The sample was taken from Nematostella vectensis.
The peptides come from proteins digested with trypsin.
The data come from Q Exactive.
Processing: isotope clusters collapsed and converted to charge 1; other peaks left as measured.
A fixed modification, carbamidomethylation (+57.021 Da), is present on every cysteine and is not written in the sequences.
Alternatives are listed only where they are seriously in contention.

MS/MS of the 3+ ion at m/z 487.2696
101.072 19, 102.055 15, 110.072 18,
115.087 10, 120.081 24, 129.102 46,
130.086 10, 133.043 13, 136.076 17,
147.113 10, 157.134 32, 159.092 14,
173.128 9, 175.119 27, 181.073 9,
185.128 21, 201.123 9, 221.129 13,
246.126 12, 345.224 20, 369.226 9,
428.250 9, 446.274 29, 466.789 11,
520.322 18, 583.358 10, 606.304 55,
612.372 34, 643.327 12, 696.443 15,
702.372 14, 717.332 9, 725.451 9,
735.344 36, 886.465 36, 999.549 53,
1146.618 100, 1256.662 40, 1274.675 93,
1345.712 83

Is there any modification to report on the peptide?
Negative.

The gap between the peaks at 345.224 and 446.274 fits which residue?
The residue matching the gap of 101.050 is threonine (T), residue mass 101.048.

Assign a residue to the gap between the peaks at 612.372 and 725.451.
Subtraction gives 113.079, which matches the residue mass of leucine or isoleucine (L/I) (113.084).

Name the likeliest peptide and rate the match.
LKADLALECTGLR
Estimated confidence: 98%

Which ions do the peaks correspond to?
175.119  y1
345.224  y3
446.274  y4
606.304  y5
735.344  y6
428.250  b4
612.372  b6
725.451  b7
717.332  y6-H2O
102.055  immonium E
133.043  immonium C(cam)

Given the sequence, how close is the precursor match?
The mass error is +0.4 ppm, as the calculated m/z is 487.2694.